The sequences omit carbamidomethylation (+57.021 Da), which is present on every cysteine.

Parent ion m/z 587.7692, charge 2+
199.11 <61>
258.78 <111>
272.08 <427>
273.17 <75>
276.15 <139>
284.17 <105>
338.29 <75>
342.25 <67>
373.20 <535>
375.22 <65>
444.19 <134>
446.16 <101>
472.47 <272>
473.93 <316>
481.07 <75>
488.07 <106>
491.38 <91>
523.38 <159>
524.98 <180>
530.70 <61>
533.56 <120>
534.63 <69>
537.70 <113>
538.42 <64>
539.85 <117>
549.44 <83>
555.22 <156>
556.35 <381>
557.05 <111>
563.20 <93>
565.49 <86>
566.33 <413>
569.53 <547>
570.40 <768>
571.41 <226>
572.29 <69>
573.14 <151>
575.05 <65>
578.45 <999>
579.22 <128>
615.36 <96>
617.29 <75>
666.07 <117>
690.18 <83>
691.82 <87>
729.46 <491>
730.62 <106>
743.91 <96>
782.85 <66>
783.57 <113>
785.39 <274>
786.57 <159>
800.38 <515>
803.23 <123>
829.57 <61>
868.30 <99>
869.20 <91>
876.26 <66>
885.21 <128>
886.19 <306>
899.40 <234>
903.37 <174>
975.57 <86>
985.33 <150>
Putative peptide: DCVANGNATPR - firm, 99%
PTMs: only the fixed ones; Precursor error: +3.6 ppm; Protein's organism: Trypanosoma brucei; Order not fixed by the main ion series: D1-C2, P10-R11
What each peak is:
y2: 272.08
y3: 373.20
y4: 444.19
y6: 615.36
y7: 729.46
y8: 800.38
y9: 899.40
b2: 276.15
b3: 375.22
b4: 446.16
b6: 617.29
b9: 903.37
b9-18: 885.21
parent-18^2+: 578.45
y7 isotope: 730.62

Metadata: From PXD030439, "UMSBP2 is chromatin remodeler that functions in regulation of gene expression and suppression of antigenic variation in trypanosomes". Source organism: Trypanosoma brucei. The study examines whether the Trypanosoma brucei zinc-finger protein UMSBP2 acts as a chromatin remodeler. Proteins binding UMSBP2 were captured from cell lysate on an affinity column carrying UMSBP2, eluted with high salt, separated by SDS-PAGE, and gel bands were identified by LC-MS/MS. Recorded for this sample: material: cell lysate; treatment: affinity pull-down with TbUMSBP2 bait; extract: high-salt eluate, SDS-PAGE gel band, tryptic digest. The peptides come from proteins digested with trypsin. Which instrument and fragmentation? LTQ Orbitrap and CID. The fragment scans are low resolution (about ±0.5 m/z).